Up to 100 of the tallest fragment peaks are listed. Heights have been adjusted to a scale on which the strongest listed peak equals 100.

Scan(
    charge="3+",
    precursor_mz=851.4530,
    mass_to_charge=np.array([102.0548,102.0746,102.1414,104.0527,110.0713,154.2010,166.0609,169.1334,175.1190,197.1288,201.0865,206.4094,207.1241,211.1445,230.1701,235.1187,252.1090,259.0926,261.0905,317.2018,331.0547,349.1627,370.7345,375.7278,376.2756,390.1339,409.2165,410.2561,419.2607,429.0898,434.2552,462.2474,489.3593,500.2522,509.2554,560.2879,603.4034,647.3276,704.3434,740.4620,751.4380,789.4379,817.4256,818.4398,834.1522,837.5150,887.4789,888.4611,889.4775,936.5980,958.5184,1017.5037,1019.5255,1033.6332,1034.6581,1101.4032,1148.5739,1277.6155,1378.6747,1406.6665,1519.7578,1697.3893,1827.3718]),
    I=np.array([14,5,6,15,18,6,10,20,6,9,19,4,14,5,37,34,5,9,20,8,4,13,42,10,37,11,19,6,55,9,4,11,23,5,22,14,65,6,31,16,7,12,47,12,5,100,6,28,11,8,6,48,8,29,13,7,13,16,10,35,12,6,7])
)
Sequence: [TMT6plex]-SQDSGIAEMEELPVPHNIK[TMT6plex]
P(correct): 99%
Modifications: a TMT 6/10/11-plex tag on the N-terminus and a TMT 6/10/11-plex tag on K19 | Chemical formula: C105[13C]8H184N26[15N]2O36S | Calculated mass: 2551.3358 Da | Intensity explained: 71% | Backbone bonds with an ion: 12 of 18 | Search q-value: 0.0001 | Neutral mass: 2551.337 Da
Ions assigned:
102.0548 imm. E
104.0527 imm. M
110.0713 imm. H
169.1334 PV-CO internal
197.1288 PV internal
201.0865 AE internal
207.1241 PH-CO internal
211.1445 LP internal
230.1701 tag ion
235.1187 PH internal
252.1090 HN internal
259.0926 EE internal
261.0905 EM internal
317.2018 b(1)
349.1627 PHN internal
370.7345 y(4)++
376.2756 y(1)
390.1339 EME internal
419.2607 y(5)++
462.2474 PHNI internal
489.3593 y(2)
560.2879 b(3)
603.4034 y(3)
704.3434 b(5)
740.4620 y(4)
817.4256 b(6)
837.5150 y(5)
888.4611 b(7)
1017.5037 b(8)
1033.6332 y(7)

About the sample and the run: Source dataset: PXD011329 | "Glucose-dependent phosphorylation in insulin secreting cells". Derived from Rattus norvegicus. The sample: strain: INS-1E; material: cell lysate; medium: Krebs-Ringer bicarbonate HEPES buffer; multiplexed conditions: high glucose 16.7 mM and low glucose 2.5 mM at 5, 30 and 60 min. The digest was prepared with trypsin. The peptides were measured on LTQ Orbitrap Elite.